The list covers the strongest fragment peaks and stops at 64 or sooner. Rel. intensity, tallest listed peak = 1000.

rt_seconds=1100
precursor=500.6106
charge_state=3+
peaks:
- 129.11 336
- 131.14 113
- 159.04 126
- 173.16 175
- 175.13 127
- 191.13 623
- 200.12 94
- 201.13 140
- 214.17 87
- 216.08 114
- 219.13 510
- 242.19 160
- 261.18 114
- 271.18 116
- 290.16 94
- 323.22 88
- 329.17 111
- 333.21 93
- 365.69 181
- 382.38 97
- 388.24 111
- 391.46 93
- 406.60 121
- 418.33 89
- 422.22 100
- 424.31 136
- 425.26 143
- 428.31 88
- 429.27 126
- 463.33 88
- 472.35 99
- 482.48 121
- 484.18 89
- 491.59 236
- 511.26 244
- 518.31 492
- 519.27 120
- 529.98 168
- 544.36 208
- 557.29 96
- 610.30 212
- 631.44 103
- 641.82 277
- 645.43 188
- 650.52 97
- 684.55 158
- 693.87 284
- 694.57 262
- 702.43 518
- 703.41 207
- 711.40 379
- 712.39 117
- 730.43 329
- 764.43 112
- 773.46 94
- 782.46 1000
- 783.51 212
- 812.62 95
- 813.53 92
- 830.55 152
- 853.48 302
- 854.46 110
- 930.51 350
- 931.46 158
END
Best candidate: LSQIKPDSIGQASR
Match probability: 99%
Next best: none
Modified residues: none; Molecular formula: C63H110N20O22; Explained intensity: 31%; Bonds covered: 10 of 13; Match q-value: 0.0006; Protein match: tRNA uridine 5-carboxymethylaminomethyl modification enzyme MnmG (mnmG, B8I2A9); Precursor neutral mass: 1498.810 Da
Explained peaks: 782.46 -> b7, 518.31 -> y5, 930.51 -> y9, 693.87 -> y13++, 783.51 -> b7 iso1, 173.16 -> a2, 529.98 -> y10++, 931.46 -> y9 iso1, 425.26 -> b4-NH3, 201.13 -> b2, 424.31 -> b4-H2O, 175.13 -> y1, 519.27 -> y5 iso1, 329.17 -> b3, 631.44 -> y6, 333.21 -> y3

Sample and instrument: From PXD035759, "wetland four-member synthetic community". Conditions of this sample: organism: Ruminiclostridium cellulolyticum + Desulfovibrio vulgaris + Methanospirillum hungatei + Methanosaeta concilii; strain: H10 + Hildenborough + JF-1 + GP6; material: cells (quad-culture cell pellet); medium: modified VM medium with 10 g/L cellulose. Proteins were cut into peptides with trypsin. Tandem mass spectra were obtained on LTQ Orbitrap Elite by means of HCD fragmentation. Low-resolution MS/MS; allow 0.5 m/z on fragment masses.